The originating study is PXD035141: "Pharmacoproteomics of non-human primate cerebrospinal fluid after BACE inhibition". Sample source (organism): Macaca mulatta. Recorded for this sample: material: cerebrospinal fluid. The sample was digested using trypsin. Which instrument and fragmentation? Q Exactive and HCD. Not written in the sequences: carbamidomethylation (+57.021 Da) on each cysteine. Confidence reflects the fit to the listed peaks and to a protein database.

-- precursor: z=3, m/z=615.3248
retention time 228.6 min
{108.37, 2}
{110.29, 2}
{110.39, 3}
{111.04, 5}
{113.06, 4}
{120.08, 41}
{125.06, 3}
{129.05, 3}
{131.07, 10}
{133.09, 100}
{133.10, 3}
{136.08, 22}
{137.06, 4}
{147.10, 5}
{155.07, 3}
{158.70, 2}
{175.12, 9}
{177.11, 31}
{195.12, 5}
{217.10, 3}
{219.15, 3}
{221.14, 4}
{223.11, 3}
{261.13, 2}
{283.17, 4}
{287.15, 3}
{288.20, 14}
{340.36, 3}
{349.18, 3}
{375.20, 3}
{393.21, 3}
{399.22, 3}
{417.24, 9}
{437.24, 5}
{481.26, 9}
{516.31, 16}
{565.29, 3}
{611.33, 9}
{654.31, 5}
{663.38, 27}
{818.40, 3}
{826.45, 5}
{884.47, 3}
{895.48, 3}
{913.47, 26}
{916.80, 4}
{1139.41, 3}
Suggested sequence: AGTDLVNFLSYFVELR [near certain]
Mass error: +0.5 ppm
Intensity explained: 41%
Bond coverage: 8 of 15
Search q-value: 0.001
Residues the ladder does not order: A1-F8
Assignments:
120.08: immonium F
663.38: y5
913.47: y7
136.08: immonium Y
516.31: y4
288.20: y2
175.12: y1
417.24: y3
826.45: y6
654.31: b7-NH3
818.40: b8
375.20: int. NFL